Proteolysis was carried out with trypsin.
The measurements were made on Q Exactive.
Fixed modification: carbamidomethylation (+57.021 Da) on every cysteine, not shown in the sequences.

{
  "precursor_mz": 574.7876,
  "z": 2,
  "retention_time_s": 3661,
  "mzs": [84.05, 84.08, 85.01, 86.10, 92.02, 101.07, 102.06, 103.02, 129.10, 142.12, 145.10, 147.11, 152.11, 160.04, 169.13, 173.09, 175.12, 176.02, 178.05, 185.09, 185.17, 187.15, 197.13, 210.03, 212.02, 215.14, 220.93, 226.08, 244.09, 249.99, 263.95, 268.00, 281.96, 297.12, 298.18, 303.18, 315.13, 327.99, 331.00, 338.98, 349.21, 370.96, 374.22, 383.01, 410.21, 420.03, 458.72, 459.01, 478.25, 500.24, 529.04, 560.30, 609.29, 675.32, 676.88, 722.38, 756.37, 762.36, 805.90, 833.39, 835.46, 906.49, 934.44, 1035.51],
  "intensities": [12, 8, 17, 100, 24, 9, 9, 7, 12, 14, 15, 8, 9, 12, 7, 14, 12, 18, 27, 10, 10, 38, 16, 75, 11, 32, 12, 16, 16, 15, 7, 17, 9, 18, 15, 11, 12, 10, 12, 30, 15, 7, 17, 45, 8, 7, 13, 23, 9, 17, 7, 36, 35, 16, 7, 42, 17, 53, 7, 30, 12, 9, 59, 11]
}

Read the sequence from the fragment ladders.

The precursor ion at m/z 574.7876 carries charge 2+, so its neutral mass is 1147.561 Da.

y ladder from the C-terminus, baseline water + proton = 19.018:
y1 175.12: +156.10 = R
y ion 303.18: +128.06 = a gap, perhaps Q, or A + G
y ion 374.22: +71.04 = A
y ion 560.30: +186.08 = W
y ion 675.32: +115.02 = D
y ion 762.36: +87.04 = S
y ion 833.39: +71.03 = A
y ion 934.44: +101.05 = T
Step from the last y ion to MH+: 214.13 = a gap, perhaps L/I + T

Sequence with mass gaps: {214.13}TASDWA{128.06}R.

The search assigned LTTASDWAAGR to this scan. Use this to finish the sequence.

214.13: LT, 214.132 by calculation
128.06: AG, 128.059 by calculation
The whole peptide comes to 1147.562 Da, against 1147.561 measured.

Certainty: 0.99
What each peak is:
- 175.12: y1
- 303.18: y3
- 374.22: y4
- 560.30: y5
- 675.32: y6
- 762.36: y7
- 833.39: y8
- 934.44: y9
- 215.14: b2
- 458.72: y9-H2O^2
- 197.13: b2-H2O
- 298.18: b3-H2O
- 187.15: a2
- 86.10: imm(L/I)
Probably mixed in: ENALIMETTK, 2+, precursor 575.29. Ions: y1 147.11, b2 244.09, b3 315.13, y3 349.21, y4 478.25, y5 609.29, y6 722.38, y7 835.46